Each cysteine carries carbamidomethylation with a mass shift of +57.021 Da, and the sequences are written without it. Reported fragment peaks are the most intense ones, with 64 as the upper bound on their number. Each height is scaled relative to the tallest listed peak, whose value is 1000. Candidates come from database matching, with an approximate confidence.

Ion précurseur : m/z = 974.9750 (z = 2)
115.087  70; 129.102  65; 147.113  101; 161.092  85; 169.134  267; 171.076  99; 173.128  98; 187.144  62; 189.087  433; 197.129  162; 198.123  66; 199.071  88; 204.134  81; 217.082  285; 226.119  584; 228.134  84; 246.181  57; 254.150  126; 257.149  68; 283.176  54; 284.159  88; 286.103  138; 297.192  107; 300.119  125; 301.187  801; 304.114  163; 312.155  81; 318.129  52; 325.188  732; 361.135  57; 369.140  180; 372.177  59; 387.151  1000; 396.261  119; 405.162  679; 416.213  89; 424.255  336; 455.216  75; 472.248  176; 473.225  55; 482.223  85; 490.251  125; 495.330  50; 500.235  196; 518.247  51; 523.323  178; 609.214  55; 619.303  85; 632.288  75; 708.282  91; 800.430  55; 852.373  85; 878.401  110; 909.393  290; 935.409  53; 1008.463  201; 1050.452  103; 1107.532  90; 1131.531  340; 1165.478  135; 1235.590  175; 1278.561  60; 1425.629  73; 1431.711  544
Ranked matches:
* STDTIPVGAVVGGYSEDPGK (99%)
Modified residues: none | Elemental formula: C84H133N21O32 | Calculated mass: 1947.9426 Da | Mass error: -3.6 ppm | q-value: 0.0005 | Observed mass: 1947.935 Da | Order not fixed by the main ion series: S1-T2, P6-V7, G8-A9, G13-Y14, S15-E16
Fragment matches:
| m/z | ion |
|---|---|
| 147.113 | y1 +K |
| 204.134 | y2 +G |
| 301.187 | y3 +P |
| 416.213 | y4 +D |
| 632.288 | y6 +SE |
| 852.373 | y8 +GY |
| 909.393 | y9 +G |
| 1008.463 | y10 +V |
| 1107.532 | y11 +V |
| 1235.590 | y13 +GA |
| 1431.711 | y15 +PV |
| 189.087 | b2 +ST |
| 304.114 | b3 +D |
| 405.162 | b4 +T |
| 518.247 | b5 +I |
| 129.102 | y1-H2O |
| 283.176 | y3-H2O |
| 284.159 | y3-NH3 |
| 171.076 | b2-H2O |
| 286.103 | b3-H2O |
| 387.151 | b4-H2O |
| 500.235 | b5-H2O |
| 161.092 | a2 |
| 490.251 | a5 |
| 169.134 | internal PV-CO |
| 197.129 | internal PV |
| 199.071 | internal TD-H2O |
| 217.082 | internal TD |
| 228.134 | internal VGA |
| 254.150 | internal PVG |
| 300.119 | internal TDT-H2O |
| 318.129 | internal TDT |
| 325.188 | internal PVGA |
| 424.255 | internal PVGAV |
| 523.323 | internal PVGAVV |

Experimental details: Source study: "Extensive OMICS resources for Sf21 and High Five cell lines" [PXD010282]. Organisms in this study: Spodoptera frugiperda and Trichoplusia ni. Recorded for this sample: strain: Sf21; material: cells; extract: tryptic peptides, high pH reversed-phase prefractionated; method: MaxQuant Andromeda peak list, HCD FTMS. Enzymatic digestion was performed using trypsin. Fragments with a clear isotope pattern were recalculated as singly charged ions.